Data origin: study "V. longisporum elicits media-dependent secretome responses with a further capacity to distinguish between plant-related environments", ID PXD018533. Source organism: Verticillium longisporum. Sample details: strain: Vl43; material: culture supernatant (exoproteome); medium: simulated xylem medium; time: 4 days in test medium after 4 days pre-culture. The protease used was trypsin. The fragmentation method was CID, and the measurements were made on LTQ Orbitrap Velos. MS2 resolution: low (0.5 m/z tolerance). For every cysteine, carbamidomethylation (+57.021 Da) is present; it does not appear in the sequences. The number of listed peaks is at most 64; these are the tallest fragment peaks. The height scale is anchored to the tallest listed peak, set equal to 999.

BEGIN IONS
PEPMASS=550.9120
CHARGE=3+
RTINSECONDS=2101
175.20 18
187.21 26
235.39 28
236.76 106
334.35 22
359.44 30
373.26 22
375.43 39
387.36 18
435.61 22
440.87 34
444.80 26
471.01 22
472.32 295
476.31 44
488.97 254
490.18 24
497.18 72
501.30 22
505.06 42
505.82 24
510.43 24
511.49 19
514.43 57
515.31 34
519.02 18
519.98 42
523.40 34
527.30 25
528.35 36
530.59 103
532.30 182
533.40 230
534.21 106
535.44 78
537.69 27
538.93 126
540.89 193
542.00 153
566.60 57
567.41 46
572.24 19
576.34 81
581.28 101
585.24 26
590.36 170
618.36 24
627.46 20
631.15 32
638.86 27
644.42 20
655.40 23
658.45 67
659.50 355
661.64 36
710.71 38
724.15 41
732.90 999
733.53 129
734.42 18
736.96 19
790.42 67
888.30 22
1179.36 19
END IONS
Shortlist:
#1 ADFGKPM(ox)DDWPGE(me)R	85%
Matched intensity: 50% | Measured neutral mass: 1649.714 Da | Stretches of unproven order: G4-M7, G12-E13
Labelled peaks:
y1+ 175.20
b2+ 187.21
y4++ 236.76
y7++ 444.80
y4+ 472.32
y12+++ or b9-NH3++ 488.97
b9++ 497.18
b5-H2O+ 501.30
b10-H2O++ 581.28
b10++ 590.36
b11++ 638.86
y11++ 659.50
y12++ 732.90
y13++ 790.42
y7+ 888.30